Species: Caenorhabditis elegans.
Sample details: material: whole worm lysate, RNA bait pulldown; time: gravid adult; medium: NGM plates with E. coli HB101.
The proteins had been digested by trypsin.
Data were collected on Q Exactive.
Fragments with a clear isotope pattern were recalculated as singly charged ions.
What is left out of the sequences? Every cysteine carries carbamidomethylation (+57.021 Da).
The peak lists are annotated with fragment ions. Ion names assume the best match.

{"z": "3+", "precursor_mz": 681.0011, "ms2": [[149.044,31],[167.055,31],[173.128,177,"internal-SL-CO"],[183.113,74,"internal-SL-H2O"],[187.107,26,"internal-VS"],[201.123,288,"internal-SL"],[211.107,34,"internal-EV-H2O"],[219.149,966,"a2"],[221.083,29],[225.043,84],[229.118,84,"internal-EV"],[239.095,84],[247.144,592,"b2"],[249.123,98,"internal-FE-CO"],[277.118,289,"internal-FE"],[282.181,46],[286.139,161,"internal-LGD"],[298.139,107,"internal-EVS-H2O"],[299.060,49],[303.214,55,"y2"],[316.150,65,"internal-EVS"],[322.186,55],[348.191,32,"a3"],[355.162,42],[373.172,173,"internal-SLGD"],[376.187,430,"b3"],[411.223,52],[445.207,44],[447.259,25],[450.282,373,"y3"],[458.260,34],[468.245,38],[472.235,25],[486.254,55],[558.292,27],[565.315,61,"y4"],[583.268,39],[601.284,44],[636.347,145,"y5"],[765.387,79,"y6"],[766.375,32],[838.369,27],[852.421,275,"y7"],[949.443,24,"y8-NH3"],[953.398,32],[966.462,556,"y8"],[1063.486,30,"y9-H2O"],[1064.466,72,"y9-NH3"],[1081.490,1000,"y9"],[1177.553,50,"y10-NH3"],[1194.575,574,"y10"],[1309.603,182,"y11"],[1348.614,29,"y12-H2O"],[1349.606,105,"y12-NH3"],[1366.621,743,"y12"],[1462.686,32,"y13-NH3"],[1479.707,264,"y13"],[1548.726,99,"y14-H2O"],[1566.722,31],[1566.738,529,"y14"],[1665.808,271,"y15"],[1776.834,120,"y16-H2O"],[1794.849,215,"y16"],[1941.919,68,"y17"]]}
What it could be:
1. VFEVSLGDLN(deam)NSEADFRK	0.98
Elemental formula: C89H137N23O32; Calculated mass: 2039.9800 Da; Mass error: +0.7 ppm; Cleavages seen: 16 of 17; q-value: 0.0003; Protein: Small ribosomal subunit protein eS1 (rps-3A, P48154); Residues: 64-81; Residues the ladder does not order: R17-K18